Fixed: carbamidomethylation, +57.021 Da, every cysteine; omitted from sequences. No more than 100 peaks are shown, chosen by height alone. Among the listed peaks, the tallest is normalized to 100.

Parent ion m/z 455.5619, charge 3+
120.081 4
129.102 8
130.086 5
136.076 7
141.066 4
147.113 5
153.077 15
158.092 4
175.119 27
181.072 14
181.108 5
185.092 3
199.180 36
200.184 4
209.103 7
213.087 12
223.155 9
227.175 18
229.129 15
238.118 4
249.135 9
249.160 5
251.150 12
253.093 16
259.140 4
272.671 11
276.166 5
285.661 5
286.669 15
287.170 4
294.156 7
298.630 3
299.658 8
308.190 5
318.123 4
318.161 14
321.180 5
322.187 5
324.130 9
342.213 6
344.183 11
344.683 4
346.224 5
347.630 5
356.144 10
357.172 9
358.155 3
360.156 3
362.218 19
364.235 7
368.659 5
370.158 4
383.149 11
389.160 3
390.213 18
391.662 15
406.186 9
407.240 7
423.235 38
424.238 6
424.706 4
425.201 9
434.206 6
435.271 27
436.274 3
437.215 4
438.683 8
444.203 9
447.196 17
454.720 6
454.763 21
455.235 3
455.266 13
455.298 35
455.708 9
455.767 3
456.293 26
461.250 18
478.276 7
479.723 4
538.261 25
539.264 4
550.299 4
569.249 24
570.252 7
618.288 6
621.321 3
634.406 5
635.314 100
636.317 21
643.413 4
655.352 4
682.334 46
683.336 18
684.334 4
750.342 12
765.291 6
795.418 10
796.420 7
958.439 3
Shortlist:
- [+43.0058]-HLLAHDPDFTR | 99%
Mods: carbamylation on the N-terminus
Theoretical neutral mass: 1363.6633 Da
Precursor mass error: +0.4 ppm
Explained intensity: 35%
Backbone bonds with an ion: 10 of 10
Source protein: Sister chromatid cohesion protein PDS5 homolog A (PDS5A, Q29RF7)
Order not fixed by the main ion series: none
Ions assigned: 120.081 -> Imm-F, 153.077 -> a1, 158.092 -> y1-17, 175.119 -> y1, 181.072 -> b1, 259.140 -> y2-17, 276.166 -> y2, 294.156 -> b2, 318.161 -> y5^2, 322.187 -> internal LAH, 324.130 -> internal AHD, 360.156 -> internal PDF, 407.240 -> b3, 423.235 -> y3, 424.238 -> y3 M+1, 435.271 -> internal LLAH, 436.274 -> internal LLAH M+1, 437.215 -> internal LAHD, 444.203 -> y7^2, 478.276 -> b4, 479.723 -> y8^2, 538.261 -> y4, 539.264 -> y4 M+1, 618.288 -> y5-17, 635.314 -> y5, 636.317 -> y5 M+1, 750.342 -> y6, 958.439 -> y8

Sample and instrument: Source organism: Homo sapiens. Experimental condition: clinical group: histologically normal; time: adult; material: CD4+ T cells; extract: basic reversed-phase peptide fractionation; method: basic reversed-phase fractionation, LTQ Orbitrap Elite; fraction: 03. The peptide ions were fragmented by HCD.